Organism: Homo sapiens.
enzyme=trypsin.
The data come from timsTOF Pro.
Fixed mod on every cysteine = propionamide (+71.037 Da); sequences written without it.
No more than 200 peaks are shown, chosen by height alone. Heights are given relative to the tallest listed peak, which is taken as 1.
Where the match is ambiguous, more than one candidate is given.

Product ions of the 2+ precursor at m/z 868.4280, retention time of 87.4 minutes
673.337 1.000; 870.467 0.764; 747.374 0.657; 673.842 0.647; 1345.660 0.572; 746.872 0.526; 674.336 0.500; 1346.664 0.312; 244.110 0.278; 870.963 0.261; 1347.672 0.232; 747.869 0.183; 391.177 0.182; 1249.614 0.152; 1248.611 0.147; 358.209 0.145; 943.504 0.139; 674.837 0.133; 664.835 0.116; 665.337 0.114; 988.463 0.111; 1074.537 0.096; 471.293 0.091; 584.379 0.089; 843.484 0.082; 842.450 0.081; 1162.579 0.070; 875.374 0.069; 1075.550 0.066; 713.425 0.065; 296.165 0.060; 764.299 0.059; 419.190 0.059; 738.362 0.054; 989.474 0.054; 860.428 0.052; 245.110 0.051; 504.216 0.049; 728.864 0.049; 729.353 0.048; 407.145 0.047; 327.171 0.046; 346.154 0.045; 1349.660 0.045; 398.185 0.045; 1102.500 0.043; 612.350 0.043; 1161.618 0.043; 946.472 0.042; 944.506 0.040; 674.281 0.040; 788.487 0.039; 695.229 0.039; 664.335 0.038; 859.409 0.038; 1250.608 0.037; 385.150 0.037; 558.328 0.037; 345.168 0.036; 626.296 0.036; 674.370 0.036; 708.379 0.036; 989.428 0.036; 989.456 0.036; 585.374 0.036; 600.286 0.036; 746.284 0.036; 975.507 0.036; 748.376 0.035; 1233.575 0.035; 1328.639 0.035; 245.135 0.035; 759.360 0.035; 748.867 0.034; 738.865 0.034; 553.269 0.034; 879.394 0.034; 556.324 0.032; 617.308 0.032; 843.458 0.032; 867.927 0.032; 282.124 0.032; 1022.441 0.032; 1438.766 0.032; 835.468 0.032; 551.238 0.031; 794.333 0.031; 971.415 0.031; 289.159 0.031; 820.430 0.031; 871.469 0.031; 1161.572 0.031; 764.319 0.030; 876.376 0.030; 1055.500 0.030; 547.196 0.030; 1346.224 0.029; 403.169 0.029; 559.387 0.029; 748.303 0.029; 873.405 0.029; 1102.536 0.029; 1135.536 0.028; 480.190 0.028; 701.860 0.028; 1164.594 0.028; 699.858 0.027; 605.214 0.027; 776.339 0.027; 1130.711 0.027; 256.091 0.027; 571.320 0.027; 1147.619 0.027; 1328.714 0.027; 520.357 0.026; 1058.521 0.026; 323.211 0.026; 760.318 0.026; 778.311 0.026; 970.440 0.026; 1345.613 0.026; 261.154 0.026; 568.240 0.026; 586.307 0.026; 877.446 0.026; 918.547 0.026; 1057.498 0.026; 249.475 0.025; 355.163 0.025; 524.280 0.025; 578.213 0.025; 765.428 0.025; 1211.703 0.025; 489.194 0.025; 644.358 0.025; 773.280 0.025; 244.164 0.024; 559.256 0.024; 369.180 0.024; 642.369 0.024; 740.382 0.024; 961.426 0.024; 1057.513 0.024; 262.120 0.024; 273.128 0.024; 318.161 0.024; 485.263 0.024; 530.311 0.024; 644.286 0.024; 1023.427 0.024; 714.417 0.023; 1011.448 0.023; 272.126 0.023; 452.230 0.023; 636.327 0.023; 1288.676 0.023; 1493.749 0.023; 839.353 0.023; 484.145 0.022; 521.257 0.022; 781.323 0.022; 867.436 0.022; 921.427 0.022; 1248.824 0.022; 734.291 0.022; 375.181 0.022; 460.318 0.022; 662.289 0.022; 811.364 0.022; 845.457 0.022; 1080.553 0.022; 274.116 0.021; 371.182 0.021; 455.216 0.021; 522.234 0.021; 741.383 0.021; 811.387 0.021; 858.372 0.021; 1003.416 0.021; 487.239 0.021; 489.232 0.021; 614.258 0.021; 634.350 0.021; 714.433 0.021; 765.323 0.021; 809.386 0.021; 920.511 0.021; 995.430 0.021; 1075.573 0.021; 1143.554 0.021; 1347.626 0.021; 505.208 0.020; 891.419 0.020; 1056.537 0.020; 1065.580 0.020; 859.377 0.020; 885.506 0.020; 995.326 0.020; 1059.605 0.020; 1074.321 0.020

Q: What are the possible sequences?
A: GWFPSSMTEEILNPK (very strong)

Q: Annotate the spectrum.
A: 244.110 b2, 244.164 y2, 272.126 int PSS, 358.209 y3, 391.177 b3, 419.190 int FPSS, 471.293 y4, 485.263 int EEIL, 504.216 int PSSMT, 584.379 y5, 644.286 b6-H2O, 662.289 b6, 664.335 y12-H2O 2+, 664.835 y12-NH3 2+, 665.337 y12-NH3 2+ iso1, 673.337 y12 2+, 673.842 y12 2+ iso1, 713.425 y6, 714.433 y6 iso1, 738.362 y13-NH3 2+, 738.865 y13-NH3 2+ iso1, 746.872 y13 2+, 747.374 y13 2+ iso1, 842.450 y7, 843.458 y7 iso1, 859.409 precursor-H2O 2+, 943.504 y8, 944.506 y8 iso1, 995.430 a9, 1023.427 b9, 1056.537 y9-H2O, 1057.513 y9-NH3, 1058.521 y9-NH3 iso1, 1074.537 y9, 1075.550 y9 iso1, 1143.554 y10-H2O, 1161.572 y10, 1248.611 y11, 1249.614 y11 iso1, 1250.608 y11 iso2, 1328.639 y12-NH3, 1345.660 y12, 1346.664 y12 iso1, 1347.672 y12 iso2